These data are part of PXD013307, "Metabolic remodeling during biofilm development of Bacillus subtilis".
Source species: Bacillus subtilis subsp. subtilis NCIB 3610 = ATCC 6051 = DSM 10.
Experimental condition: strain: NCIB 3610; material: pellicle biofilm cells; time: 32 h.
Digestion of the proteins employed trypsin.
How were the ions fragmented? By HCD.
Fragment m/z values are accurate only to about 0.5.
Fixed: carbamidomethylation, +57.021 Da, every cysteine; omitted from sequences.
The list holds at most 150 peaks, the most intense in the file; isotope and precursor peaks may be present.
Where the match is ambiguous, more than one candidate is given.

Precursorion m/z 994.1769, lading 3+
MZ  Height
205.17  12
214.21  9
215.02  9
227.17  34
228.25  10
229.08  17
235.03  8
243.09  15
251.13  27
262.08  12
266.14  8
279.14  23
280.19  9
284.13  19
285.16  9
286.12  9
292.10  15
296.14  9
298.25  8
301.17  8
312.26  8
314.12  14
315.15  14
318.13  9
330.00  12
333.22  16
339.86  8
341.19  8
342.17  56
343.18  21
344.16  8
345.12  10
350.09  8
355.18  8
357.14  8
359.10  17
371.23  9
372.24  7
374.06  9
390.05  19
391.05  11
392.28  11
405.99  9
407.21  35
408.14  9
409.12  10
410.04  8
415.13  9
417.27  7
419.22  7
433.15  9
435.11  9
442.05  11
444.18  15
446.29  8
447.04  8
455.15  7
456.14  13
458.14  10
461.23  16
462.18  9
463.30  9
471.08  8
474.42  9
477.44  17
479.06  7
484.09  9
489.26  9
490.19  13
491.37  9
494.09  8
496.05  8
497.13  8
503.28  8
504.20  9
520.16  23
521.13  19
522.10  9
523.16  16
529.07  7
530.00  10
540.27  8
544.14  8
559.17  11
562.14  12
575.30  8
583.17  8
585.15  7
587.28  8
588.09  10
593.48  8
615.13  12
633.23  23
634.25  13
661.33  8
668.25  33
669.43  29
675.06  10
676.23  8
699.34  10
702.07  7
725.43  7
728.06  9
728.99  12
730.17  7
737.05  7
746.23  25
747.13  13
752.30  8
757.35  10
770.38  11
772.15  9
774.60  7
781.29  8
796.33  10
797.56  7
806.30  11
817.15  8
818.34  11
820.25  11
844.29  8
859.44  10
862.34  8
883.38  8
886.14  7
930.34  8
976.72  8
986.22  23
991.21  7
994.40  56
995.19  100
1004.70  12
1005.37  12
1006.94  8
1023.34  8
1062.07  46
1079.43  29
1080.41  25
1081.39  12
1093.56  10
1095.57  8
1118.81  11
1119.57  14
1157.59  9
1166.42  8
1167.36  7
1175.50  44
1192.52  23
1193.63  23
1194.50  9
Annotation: 342.17 is b3 | 227.17 is b2 | 668.25 is y6 | 1079.43 is y10 | 1080.41 is y10 13C | 1192.52 is y11 | 633.23 is b5 | 284.13 is y2 | 314.12 is a3 | 1005.37 is y9-NH3 | 859.44 is b7 | 862.34 is y8 | 266.14 is y2-H2O
Leading candidate: LIDYQLIDSTEELAAILGCGHPSSIHK - highly likely
Modified residues: only the fixed ones
Error: +2.6 ppm
Matched intensity: 15%
Bond coverage: 9 of 26
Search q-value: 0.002